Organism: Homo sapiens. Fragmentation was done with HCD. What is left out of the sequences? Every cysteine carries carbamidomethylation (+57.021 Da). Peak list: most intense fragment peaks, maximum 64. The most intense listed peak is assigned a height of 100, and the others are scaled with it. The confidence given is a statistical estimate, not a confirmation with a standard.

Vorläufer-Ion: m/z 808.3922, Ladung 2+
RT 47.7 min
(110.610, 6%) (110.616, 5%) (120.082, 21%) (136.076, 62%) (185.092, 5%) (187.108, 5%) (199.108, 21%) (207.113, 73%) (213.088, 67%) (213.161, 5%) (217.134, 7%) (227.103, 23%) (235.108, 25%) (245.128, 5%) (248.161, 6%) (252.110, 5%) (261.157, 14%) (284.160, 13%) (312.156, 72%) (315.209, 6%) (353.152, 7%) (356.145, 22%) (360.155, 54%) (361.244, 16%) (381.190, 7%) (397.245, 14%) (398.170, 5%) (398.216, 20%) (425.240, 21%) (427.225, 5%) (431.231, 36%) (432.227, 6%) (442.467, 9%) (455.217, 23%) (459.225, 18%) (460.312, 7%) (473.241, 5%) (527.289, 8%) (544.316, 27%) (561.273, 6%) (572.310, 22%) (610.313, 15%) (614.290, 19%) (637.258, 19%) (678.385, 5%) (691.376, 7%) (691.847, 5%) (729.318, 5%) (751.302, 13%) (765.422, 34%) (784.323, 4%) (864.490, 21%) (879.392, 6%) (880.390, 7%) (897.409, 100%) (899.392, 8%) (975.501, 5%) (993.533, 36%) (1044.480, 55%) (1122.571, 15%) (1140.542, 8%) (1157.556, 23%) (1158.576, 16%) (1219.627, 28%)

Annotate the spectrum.
120.082 is imm(F), 217.134 is a2, 245.128 is b2, 261.157 is y2, 312.156 is internal PDV, 360.155 is b3, 381.190 is y3-NH3, 398.216 is y3, 425.240 is internal PDVL, 431.231 is a4, 459.225 is b4, 544.316 is a5, 572.310 is b5, 614.290 is y5, 637.258 is internal PADSEH, 729.318 is y6, 879.392 is y8-H2O, 880.390 is y8-H2O 13C, 897.409 is y8, 1044.480 is y9, 1140.542 is y10-NH3, 1157.556 is y10

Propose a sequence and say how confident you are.
FPDVLFPADSEHNK
Est. probability: 99%

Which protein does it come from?
Mitogen-activated protein kinase 8 (MAPK8, P45983), residues 275 to 288.